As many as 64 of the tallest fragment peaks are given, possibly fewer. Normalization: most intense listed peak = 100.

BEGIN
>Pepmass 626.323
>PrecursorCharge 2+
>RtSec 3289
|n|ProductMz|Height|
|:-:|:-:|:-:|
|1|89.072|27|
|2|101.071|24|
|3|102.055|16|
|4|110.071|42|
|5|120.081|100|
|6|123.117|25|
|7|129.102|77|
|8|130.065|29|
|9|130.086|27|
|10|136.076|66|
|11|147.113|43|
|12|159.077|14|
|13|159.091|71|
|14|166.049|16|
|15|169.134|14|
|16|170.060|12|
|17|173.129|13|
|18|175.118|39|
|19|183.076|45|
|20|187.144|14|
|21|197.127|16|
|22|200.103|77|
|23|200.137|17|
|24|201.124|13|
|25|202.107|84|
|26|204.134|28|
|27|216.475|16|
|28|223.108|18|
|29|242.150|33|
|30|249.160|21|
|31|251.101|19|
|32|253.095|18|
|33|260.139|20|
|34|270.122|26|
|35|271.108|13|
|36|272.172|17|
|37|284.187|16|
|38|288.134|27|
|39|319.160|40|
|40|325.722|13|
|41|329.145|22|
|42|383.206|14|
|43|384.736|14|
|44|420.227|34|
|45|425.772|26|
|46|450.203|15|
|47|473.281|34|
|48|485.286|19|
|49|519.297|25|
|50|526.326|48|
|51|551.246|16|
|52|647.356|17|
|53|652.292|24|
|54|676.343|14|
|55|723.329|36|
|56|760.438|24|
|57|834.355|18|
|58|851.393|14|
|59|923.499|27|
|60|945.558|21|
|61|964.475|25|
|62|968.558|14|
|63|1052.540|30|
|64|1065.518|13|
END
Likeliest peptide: AQEYLQVC[Carbamidomethyl]LK - 99%
PTMs: carbamidomethylation on C8
Elemental formula: C55H90N14O17S
Calculated monoisotopic mass: 1250.6329 Da
Bond coverage: 7 of 9
Taxon: Mus musculus
Residues the ladder does not order: A1-Q2, C8-L9
Matched peaks: 147.113 = y1+, 420.227 = y3+, 519.297 = y4+, 647.356 = y5+, 760.438 = y6+, 923.499 = y7+, 1052.540 = y8+, 200.103 = b2+, 329.145 = b3+, 129.102 = y1-H2O+, 130.086 = y1-NH3+, 183.076 = b2-NH3+, 101.071 = Imm-Q, 102.055 = Imm-E, 136.076 = Imm-Y

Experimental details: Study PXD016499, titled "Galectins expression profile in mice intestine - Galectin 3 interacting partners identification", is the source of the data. The sample originates from Mus musculus. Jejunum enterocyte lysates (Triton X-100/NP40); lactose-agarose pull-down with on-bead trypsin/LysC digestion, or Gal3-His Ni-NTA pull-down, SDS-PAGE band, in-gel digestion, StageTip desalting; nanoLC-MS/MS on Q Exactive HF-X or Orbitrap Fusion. Sample conditions: strain: C57BL/6; material: jejunum enterocytes. Proteins were subjected to digestion with trypsin. The data were collected using HCD fragmentation.